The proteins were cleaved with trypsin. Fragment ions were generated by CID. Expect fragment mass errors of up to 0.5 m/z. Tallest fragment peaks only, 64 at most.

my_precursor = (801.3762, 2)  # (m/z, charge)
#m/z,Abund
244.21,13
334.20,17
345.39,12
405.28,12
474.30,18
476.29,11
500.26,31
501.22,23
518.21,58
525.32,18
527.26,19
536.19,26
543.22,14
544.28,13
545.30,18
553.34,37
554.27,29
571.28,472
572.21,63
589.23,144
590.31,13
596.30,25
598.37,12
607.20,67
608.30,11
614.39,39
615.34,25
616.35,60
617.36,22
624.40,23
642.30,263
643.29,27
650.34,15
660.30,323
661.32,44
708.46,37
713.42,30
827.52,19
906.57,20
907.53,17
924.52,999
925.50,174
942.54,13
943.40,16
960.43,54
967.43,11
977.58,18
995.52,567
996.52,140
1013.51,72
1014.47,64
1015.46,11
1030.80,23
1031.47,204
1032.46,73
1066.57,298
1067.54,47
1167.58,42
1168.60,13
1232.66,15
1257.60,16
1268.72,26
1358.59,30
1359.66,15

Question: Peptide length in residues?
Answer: The peptide has 16 residues.

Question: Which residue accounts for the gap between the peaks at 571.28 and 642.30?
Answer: Peak-to-peak difference 71.02; matches alanine (A), residue mass 71.04.

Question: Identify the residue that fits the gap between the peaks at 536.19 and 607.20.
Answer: The observed gap, 71.01, agrees with the residue mass of alanine (A), 71.04.

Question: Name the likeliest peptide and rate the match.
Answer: {"GEM(ox)TTAAPNAAPETPK": "99%"}

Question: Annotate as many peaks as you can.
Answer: 244.21 [y2] | 474.30 [y4] | 571.28 [y5] | 642.30 [y6] | 713.42 [y7] | 924.52 [y9] | 995.52 [y10] | 1066.57 [y11] | 1167.58 [y12] | 1268.72 [y13] | 708.46 [y14++] | 536.19 [b5] | 607.20 [b6] | 960.43 [b10] | 1031.47 [b11] | 1358.59 [b14] | 553.34 [y5-H2O] | 624.40 [y6-H2O] | 906.57 [y9-H2O] | 518.21 [b5-H2O] | 589.23 [b6-H2O] | 660.30 [b7-H2O] | 1013.51 [b11-H2O] | 572.21 [y5 iso1] | 590.31 [b6-H2O iso1] | 608.30 [b6 iso1] | 643.29 [y6 iso1] | 661.32 [b7-H2O iso1] | 925.50 [y9 iso1] | 996.52 [y10 iso1] | 1032.46 [b11 iso1] | 1067.54 [y11 iso1] | 1168.60 [y12 iso1] | 1359.66 [b14 iso1]

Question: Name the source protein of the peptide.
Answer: FecR protein domain-containing protein (B9G79_06095, A0A1Z3N6U7, Bdellovibrio bacteriovorus), residues 179 to 194.